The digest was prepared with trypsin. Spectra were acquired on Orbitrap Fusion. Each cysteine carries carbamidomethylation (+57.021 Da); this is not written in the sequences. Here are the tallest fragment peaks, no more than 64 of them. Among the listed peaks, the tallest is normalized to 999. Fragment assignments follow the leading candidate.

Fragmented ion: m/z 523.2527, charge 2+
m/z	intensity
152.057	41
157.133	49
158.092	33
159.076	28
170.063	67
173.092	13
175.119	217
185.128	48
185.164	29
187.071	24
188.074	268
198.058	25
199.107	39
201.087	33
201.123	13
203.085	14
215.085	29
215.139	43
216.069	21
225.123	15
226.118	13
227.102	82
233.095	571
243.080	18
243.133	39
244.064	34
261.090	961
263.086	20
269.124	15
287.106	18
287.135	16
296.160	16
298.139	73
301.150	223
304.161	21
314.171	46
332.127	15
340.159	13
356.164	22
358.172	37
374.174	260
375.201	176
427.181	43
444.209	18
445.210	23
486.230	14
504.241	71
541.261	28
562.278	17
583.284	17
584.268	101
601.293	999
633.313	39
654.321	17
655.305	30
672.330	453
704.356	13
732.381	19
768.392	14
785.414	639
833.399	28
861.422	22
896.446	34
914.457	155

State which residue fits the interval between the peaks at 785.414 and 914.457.
Between the peaks lies a gap of 129.043, matching glutamate (E), for which the residue mass is 129.043.

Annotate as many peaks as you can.
y1 +R: 175.119
y2 +E: 304.161
y3 +A: 375.201
y4 +E: 504.241
y5 +P: 601.293
y5++: 301.150
y6 +A: 672.330
y7 +L: 785.414
y8 +E: 914.457
b2 +ME: 261.090
b3 +L: 374.174
b4 +A: 445.210
y1-NH3: 158.092
y2-NH3: 287.135
y3-NH3: 358.172
y4-H2O: 486.230
y5-H2O: 583.284
y5-NH3: 584.268
y6-H2O: 654.321
y6-NH3: 655.305
y7-NH3: 768.392
y8-H2O: 896.446
b2-H2O: 243.080
b3-H2O: 356.164
a2: 233.095
int(LA-CO): 157.133
int(EA-CO): 173.092
int(LA): 185.128
int(PE-CO): 199.107
int(EA): 201.087
int(EL-CO): 215.139
int(EL-H2O): 225.123
int(PE): 227.102
int(EL): 243.133
int(ELA-H2O): 296.160
int(APE): 298.139
int(ELA): 314.171
int(PEAE): 427.181

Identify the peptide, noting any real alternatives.
MELAPEAER 99%

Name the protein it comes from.
DUF4139 domain-containing protein (SPO3713, Q5LM51, Ruegeria pomeroyi), residues 529 to 537.

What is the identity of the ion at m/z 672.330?
The annotation at m/z 672.330 is y6, which stands for the last 6 residues (APEAER), charge 1+.

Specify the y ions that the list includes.
y1, y2, y3, y4, y5, y6, y7 and y8.

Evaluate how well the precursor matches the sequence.
Against the calculated m/z of 523.2528, the error is -0.1 ppm.